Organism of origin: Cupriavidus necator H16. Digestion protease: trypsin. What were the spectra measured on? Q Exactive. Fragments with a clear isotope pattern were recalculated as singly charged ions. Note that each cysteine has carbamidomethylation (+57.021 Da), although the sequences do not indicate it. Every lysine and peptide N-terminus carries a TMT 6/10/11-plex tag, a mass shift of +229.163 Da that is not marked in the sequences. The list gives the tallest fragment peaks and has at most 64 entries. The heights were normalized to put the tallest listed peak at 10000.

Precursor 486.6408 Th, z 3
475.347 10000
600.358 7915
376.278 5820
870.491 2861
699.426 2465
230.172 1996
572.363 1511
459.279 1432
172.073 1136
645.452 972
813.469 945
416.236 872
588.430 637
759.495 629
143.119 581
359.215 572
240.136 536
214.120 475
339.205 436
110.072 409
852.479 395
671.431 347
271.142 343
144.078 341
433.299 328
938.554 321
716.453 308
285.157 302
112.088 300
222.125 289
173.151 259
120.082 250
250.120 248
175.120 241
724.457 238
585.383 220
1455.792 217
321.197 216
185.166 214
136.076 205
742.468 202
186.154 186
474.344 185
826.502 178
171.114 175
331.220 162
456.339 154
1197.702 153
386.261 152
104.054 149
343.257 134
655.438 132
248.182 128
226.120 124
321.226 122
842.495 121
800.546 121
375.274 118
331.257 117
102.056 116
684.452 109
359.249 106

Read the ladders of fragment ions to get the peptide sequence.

The precursor ion (m/z 486.6408, charge 3+) has a neutral mass of 1456.901 Da.

The y-ion series, read from the C-terminus, with a start of 19.018 (water plus a proton):
y1 376.278: +357.260 = K(+229.16)
y2 475.347: +99.069 = V
y3 588.430: +113.083 = L/I
y4 645.452: +57.022 = G
y5 759.495: +114.043 = N
Mass difference, last y ion to MH+: 698.41 = residues not identified by this step

b series, N-terminal end first, starting from the mass of a proton (1.007):
b1 359.215: +358.208 = E with the terminal +229.16
b2 416.236: +57.021 = G
b4 600.358: +184.122 = maybe A + L/I; order not shown
b5 699.426: +99.068 = V
b6 813.469: +114.043 = N
b7 870.491: +57.022 = G
Gap from the last b ion to MH+ - H2O: 569.41 = residues not identified by this step

The steps fix EG<184.122>VNGLVK, where a mass stands for residues that they leave open. Each L may be isoleucine.

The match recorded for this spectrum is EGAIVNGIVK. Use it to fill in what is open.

- AI: calculated 184.121, observed 184.122
Whole peptide: calculated 1456.902 Da, measured 1456.901.

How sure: very strong
Fragment annotation: 102.056 -> imm(E); 143.119 -> internal GI-28; 144.078 -> internal NG-28; 171.114 -> internal GI; 172.073 -> internal NG; 214.120 -> internal VN; 230.172 -> cleaved tag; 271.142 -> internal VNG; 285.157 -> internal NGI; 331.220 -> a1; 359.215 -> b1; 359.249 -> y1-17; 376.278 -> y1; 416.236 -> b2; 459.279 -> a3; 475.347 -> y2; 572.363 -> a4; 588.430 -> y3; 600.358 -> b4; 645.452 -> y4; 671.431 -> a5; 699.426 -> b5; 742.468 -> y5-17; 759.495 -> y5; 813.469 -> b6; 842.495 -> a7; 852.479 -> b7-18; 870.491 -> b7